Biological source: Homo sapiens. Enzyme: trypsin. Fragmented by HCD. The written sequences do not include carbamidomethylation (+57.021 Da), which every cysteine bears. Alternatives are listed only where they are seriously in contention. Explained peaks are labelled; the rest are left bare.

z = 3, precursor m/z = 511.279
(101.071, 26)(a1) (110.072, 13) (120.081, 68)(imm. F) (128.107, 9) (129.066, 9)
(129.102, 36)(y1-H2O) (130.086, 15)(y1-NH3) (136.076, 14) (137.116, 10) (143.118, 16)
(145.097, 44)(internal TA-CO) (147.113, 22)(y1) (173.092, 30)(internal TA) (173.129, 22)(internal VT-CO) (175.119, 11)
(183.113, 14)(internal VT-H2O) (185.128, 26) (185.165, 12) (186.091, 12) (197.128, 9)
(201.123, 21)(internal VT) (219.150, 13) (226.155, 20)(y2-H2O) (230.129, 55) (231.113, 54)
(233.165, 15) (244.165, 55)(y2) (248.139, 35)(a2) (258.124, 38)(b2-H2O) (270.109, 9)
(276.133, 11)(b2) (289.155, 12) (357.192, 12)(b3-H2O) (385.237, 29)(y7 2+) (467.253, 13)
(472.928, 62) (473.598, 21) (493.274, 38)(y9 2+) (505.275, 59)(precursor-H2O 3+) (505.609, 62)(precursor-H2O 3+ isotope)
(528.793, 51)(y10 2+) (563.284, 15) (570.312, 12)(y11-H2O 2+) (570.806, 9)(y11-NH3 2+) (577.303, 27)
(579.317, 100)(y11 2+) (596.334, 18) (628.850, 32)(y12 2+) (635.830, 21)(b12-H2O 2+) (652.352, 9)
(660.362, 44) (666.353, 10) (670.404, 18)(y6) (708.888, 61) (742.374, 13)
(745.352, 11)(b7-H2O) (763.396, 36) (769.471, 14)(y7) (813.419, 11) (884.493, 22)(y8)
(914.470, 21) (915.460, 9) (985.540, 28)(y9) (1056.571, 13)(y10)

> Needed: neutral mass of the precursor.
1530.815 Da. Working: subtract the proton mass 1.00728 from the m/z, then multiply by 3.

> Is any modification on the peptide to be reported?
No modification to report.

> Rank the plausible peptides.
QFVTATDVVRGNPK - 0.99

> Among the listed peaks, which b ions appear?
b2.